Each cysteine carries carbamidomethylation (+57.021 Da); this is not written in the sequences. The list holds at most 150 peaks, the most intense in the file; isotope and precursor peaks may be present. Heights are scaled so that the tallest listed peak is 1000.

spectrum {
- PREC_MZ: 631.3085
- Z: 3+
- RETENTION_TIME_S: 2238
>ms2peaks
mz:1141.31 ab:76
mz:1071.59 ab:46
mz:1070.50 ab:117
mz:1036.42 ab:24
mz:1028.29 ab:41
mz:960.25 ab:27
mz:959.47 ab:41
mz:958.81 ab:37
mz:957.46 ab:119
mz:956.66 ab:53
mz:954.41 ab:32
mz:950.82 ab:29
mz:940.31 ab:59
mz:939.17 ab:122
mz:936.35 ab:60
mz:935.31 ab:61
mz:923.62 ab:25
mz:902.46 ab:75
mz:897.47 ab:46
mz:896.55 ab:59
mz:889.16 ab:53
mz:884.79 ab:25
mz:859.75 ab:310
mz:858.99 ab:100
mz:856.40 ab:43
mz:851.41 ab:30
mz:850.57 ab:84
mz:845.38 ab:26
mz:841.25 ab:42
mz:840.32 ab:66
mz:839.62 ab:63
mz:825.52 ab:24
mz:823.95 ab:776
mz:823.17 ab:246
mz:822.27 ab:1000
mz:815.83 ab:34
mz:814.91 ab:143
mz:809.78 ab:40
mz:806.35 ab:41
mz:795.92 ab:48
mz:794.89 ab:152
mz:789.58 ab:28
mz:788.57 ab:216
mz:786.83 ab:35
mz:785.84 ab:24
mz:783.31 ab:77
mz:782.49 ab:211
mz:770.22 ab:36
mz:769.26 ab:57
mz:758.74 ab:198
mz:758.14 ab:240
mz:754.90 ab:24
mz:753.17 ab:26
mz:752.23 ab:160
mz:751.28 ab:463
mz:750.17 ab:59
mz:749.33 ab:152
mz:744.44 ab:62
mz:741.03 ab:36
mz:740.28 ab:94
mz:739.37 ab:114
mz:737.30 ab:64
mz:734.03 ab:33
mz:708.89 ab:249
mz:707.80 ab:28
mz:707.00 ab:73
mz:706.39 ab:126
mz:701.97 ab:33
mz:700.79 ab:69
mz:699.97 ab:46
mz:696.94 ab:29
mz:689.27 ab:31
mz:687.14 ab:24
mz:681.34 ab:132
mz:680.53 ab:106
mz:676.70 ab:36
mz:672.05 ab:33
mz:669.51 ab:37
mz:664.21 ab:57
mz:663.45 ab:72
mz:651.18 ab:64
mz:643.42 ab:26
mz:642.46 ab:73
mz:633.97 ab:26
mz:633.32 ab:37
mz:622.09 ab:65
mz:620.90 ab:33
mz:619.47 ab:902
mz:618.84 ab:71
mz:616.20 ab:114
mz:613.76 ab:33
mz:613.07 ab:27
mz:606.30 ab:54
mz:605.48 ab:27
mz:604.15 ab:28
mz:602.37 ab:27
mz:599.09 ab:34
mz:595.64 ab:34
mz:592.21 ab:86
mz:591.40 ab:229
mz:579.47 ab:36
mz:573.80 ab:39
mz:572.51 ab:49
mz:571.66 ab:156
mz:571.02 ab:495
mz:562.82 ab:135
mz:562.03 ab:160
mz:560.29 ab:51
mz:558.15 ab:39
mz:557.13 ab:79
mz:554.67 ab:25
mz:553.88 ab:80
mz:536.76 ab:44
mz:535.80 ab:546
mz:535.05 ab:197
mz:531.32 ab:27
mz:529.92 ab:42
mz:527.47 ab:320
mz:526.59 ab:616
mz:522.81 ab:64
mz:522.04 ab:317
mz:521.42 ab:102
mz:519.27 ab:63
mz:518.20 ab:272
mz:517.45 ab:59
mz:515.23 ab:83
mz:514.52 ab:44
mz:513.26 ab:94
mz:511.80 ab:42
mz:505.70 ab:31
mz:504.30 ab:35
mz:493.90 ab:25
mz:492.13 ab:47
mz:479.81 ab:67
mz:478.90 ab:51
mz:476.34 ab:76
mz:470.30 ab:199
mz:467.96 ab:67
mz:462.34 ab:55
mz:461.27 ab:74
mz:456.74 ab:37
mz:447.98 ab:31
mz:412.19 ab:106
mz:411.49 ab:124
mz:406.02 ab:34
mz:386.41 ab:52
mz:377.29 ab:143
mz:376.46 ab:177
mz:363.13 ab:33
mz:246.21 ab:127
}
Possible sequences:
#1 LHIGNAYSTIACDVMAR (very high, 99%)
PTMs: only the fixed ones
Elemental formula: C80H130N24O25S2
Calculated mass: 1890.9080 Da
Precursor mass error: -2.3 ppm
Share of listed intensity explained: 39%
Backbone bonds with an ion: 10 of 16
From protein: Methionine--tRNA ligase (metG, A0A2T5IPC9)
Species: Trichococcus patagoniensis
Order not shown by the fragments: L1-A6, Y7-S8
Fragment matches: 246.21 y2, 591.40 y5, 751.28 y6, 822.27 y7, 935.31 y8, 1036.42 y9, 606.30 b6, 856.40 b8, 957.46 b9, 1070.50 b10, 535.80 b10(2+), 571.02 b11(2+), 708.89 b13(2+), 758.74 b14(2+), 823.95 b15(2+), 859.75 b16(2+), 518.20 b5-NH3, 470.30 b9-H2O(2+), 749.33 b14-H2O(2+), 814.91 b15-H2O(2+), 850.57 b16-H2O(2+), 519.27 b5-NH3 13C, 592.21 y5 13C, 752.23 y6 13C, 823.17 y7 13C, 1071.59 b10 13C

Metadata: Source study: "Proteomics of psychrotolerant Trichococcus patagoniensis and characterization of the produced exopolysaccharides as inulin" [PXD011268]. This sample is of Trichococcus patagoniensis origin. Protease used: trypsin. Instrument: LTQ Orbitrap; fragmentation: CID. Fragment masses are of low resolution, good to about 0.5 m/z.